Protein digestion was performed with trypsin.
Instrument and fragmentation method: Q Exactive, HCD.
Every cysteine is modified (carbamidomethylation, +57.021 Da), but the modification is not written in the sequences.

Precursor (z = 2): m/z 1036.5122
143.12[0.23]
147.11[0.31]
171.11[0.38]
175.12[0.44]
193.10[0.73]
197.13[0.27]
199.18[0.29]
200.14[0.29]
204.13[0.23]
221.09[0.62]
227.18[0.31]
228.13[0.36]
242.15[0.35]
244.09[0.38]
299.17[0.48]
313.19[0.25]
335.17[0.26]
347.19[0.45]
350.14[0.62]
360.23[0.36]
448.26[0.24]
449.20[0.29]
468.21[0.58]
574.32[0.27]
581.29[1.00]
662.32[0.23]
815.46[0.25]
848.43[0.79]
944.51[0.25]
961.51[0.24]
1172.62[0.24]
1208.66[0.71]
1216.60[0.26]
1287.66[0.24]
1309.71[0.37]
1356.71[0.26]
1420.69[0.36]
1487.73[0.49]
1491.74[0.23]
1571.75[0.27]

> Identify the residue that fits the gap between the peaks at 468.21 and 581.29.
The match is leucine or isoleucine (L/I): gap 113.08, residue mass 113.08.

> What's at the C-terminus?
Lysine (K).

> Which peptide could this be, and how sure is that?
(pyro)-QLENLATM(ox)DLELQNIAEK
P(correct): 99%

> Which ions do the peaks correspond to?
ion	m/z
y_1	147.11
a_2	197.13
int. NLA	299.17
y_3	347.19
b_4	468.21
y_5	574.32
b_5	581.29
y_7	815.46
y_8	944.51
y_10	1172.62
y_12-CH4SO	1356.71
y_12	1420.69
y_13	1491.74

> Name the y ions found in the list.
y1, y3, y5, y7, y8, y10, y12 and y13.

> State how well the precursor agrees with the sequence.
Theory gives m/z 1036.5144; the error is then -2.2 ppm.